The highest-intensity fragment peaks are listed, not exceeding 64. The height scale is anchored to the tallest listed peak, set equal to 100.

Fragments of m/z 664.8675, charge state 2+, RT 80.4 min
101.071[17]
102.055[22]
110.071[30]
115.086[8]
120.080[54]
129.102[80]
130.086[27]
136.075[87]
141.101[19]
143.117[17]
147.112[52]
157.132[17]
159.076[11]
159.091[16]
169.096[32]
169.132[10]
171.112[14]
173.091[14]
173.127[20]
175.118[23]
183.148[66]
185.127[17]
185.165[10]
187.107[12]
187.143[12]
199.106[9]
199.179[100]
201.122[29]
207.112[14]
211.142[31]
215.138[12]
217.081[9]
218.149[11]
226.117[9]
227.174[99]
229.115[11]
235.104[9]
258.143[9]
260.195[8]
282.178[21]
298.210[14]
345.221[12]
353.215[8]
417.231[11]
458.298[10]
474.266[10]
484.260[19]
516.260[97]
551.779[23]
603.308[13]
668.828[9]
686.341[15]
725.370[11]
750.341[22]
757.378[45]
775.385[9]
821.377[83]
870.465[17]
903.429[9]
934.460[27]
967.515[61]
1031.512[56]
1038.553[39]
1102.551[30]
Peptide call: LIAPIAM[+15.9949]EQ[+0.9840]GLR (0.99)
Molecular formula: C58H101N15O18S
Calculated monoisotopic mass: 1327.7170 Da
Matched intensity: 50%
Backbone bonds with an ion: 9 of 11
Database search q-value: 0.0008
Residues whose order the peaks leave open: G10-L11
Peak assignments: immonium E = 102.055 | y1 = 175.118 | a2 = 199.179 | b2 = 227.174 | internal IAP = 282.178 | b3 = 298.210 | y3 = 345.221 | internal APIA = 353.215 | y4 = 474.266 | y9-CH4SO^2 = 484.260 | y9^2 = 516.260 | y10^2 = 551.779 | y5 = 603.308 | y6-CH4SO = 686.341 | y6 = 750.341 | y7-CH4SO = 757.378 | y7 = 821.377 | y8-CH4SO = 870.465 | y8 = 934.460 | y9-CH4SO = 967.515 | y9 = 1031.512 | y10-CH4SO = 1038.553 | y10 = 1102.551

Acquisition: Protease: trypsin. The instrument was Q Exactive Plus, and the fragmentation method was HCD.